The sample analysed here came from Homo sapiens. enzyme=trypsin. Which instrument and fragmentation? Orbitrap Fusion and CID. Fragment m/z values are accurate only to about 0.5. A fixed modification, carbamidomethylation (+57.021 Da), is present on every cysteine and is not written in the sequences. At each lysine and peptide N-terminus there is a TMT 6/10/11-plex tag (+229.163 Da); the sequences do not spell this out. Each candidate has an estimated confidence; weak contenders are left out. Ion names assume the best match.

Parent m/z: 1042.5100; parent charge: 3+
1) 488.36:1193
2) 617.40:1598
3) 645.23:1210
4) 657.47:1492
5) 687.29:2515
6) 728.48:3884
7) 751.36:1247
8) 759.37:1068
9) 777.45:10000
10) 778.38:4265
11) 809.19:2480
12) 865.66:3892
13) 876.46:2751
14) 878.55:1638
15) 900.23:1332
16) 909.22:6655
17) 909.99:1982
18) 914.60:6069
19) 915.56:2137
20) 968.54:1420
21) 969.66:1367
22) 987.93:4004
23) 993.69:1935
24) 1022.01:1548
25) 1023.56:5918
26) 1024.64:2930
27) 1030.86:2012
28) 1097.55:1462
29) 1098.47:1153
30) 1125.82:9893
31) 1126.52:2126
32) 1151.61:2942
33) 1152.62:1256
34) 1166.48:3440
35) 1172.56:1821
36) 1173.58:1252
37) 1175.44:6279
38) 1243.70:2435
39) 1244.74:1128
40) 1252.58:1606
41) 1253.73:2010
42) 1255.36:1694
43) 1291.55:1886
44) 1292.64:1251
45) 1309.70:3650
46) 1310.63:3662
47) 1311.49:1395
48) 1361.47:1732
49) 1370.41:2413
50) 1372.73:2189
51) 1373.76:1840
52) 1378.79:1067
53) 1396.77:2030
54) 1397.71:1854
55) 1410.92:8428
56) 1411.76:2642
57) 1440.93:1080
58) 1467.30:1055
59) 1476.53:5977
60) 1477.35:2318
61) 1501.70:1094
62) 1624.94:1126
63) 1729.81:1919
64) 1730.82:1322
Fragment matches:
488.36: y4
617.40: y5
777.45: y6
876.46: y7
1023.56: y8
1151.61: y9
1252.58: y10
1309.70: y11
1396.77: y12
1624.94: y14
657.47: b4
728.48: b5
914.60: b7
1172.56: b9
1243.70: b10
1372.73: b11
1501.70: b12
809.19: b13++
1729.81: b14
865.66: b14++
909.22: b15++
987.93: b17++
1125.82: b19++
1175.44: b20++
1255.36: b21++
1370.41: b23++
1476.53: b25++
759.37: y6-H2O
1378.79: y12-H2O
968.54: y17-H2O++
1097.55: y19-H2O++
900.23: b15-H2O++
1310.63: b22-H2O++
1410.92: b24-H2O++
1467.30: b25-H2O++
778.38: y6 isotope
915.56: b7 isotope
1024.64: y8 isotope
1152.62: y9 isotope
1173.58: b9 isotope
1244.74: b10 isotope
1373.76: b11 isotope
1397.71: y12 isotope
1730.82: b14 isotope
Proposed peptides:
* AENIASVEEAEEDLSGTQFVCETVIR	99%
PTMs: only the fixed ones
Chemical formula: C129[13C]4H214N33[15N]O50S
Monoisotopic mass: 3124.5073 Da
Mass error: +0.3 ppm
From protein: Next to BRCA1 gene 1 protein (NBR1, Q14596)
Taxon: Homo sapiens
Precursor neutral mass: 3124.508 Da
Order not fixed by the main ion series: A1-I4, S6-V7, V24-I25